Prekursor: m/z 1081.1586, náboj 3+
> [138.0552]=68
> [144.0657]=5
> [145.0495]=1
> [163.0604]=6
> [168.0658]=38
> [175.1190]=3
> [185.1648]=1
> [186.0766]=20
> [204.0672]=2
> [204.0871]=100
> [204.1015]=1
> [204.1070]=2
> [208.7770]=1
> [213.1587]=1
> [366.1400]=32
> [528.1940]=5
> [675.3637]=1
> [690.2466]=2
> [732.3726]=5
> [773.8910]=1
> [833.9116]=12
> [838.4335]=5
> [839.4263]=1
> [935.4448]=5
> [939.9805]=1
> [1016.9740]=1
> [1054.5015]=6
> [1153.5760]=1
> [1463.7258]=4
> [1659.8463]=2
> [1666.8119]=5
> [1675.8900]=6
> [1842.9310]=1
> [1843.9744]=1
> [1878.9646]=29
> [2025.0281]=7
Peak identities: y1 = 175.1190, y5 = 675.3637, y6 = 838.4335, y8 = 1054.5015, y9 = 1153.5760, y12 = 1463.7258, y12++ = 732.3726, b2 = 213.1587, y7-H2O = 935.4448, a2 = 185.1648, HexNAc fragment = 138.0552, HexNAc fragment = 144.0657, HexNAc-2H2O = 168.0658, HexNAc-H2O = 186.0766, HexNAc = 204.0871, HexHexNAc = 366.1400, Hex2HexNAc = 528.1940, Y1++ = 939.9805, Y0 = 1675.8900, Y1 = 1878.9646, Y1+Fuc = 2025.0281
Best candidate: VLPVN(HexNAc3Hex5Fuc1)VTDYC(cam)QLVR
Posterior probability: 90%
Calculated monoisotopic mass: 3240.4365 Da | Error: +5.4 ppm | Intensity explained: 89% | Backbone bonds with an ion: 6 of 13 | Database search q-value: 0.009 | Source protein: Fibrillin-1 (FBN1, P35555) | Organism: Homo sapiens | Observed mass: 3240.454 Da | Stretches of unproven order: V1-L2, P3-N5, T7-D8, C10-V13

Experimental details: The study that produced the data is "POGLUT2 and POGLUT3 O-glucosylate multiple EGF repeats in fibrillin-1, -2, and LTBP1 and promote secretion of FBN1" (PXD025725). The sample was prepared from Homo sapiens. Sample details: strain: HEK293T; material: recombinant protein purified from conditioned medium; genotype: wild type; protein: FBN1 N-terminal fragment. Digestion protease: trypsin. Which instrument and fragmentation? Q Exactive and HCD.